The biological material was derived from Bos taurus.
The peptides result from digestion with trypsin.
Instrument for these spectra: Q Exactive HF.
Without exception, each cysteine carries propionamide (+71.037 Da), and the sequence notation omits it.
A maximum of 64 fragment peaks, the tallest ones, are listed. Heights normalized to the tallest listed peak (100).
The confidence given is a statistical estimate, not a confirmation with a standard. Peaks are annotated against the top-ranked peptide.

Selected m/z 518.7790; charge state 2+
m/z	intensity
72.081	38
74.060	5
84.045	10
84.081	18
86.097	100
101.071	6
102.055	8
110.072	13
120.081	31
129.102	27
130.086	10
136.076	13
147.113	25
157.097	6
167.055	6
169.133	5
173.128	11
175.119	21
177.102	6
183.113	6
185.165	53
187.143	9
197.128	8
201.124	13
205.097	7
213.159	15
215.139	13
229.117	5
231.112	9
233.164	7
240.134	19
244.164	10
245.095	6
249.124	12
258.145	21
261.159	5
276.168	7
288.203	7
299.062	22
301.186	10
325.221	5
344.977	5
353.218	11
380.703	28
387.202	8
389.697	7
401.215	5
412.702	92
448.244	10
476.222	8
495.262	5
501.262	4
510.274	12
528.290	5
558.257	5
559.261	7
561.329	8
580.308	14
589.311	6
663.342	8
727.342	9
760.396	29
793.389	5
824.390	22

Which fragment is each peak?
y1: 175.119
y2: 288.203
y4: 580.308
y5: 727.342
y6: 824.390
y6^2: 412.702
b2: 213.159
y5-64: 663.342
y6-64: 760.396
y6-64^2: 380.703
a2: 185.165
int. PM[Oxidation]: 245.095
V immonium: 72.081
E-18 immonium: 84.045
L/I immonium: 86.097
E immonium: 102.055
Y immonium: 136.076

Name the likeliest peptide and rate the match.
{"VLPM[Oxidation]EYLR": "98%"}

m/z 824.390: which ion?
That's y6 at m/z 824.390, in other words the last 6 residues (PMEYLR), charge 1+.

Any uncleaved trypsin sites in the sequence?
No missed cleavages.